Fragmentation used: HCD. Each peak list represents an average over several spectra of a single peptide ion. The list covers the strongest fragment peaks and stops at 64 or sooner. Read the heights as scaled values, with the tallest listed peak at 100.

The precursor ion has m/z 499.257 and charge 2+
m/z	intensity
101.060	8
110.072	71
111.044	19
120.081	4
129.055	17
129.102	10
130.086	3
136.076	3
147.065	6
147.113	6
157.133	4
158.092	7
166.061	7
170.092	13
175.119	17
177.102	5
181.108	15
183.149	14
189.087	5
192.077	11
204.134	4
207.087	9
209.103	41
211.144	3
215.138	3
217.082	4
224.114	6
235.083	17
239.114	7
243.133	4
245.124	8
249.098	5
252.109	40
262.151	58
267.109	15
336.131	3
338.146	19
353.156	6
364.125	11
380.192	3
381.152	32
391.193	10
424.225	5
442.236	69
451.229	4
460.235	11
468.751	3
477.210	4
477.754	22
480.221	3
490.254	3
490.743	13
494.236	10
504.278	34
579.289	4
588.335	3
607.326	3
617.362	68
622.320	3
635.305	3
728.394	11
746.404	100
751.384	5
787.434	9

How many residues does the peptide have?
It has 8 residues.

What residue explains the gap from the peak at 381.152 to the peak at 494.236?
The gap amounts to 113.084; the matching residue is leucine or isoleucine (L/I) at residue mass 113.084.

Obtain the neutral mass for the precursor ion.
M = (m/z − 1.00728) × 2 = 996.499 Da.

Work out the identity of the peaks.
175.12 is y1, 262.15 is y2, 391.19 is y3, 504.28 is y4, 617.36 is y5, 746.40 is y6, 442.24 is y7^2+, 252.11 is b2, 381.15 is b3, 494.24 is b4, 607.33 is b5, 158.09 is y1-NH3, 245.12 is y2-NH3, 728.39 is y6-H2O, 224.11 is a2, 353.16 is a3, 490.25 is parent-H2O^2+, 490.74 is parent-NH3^2+, 189.09 is internal ES-CO, 215.14 is internal EI-CO, 217.08 is internal ES, 239.11 is internal HE-CO, 243.13 is internal EI, 249.10 is internal HE-H2O, 267.11 is internal HE, 380.19 is internal HEI, 110.07 is immonium H

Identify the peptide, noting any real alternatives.
1. [+43.0058]-AHEILESR (very high)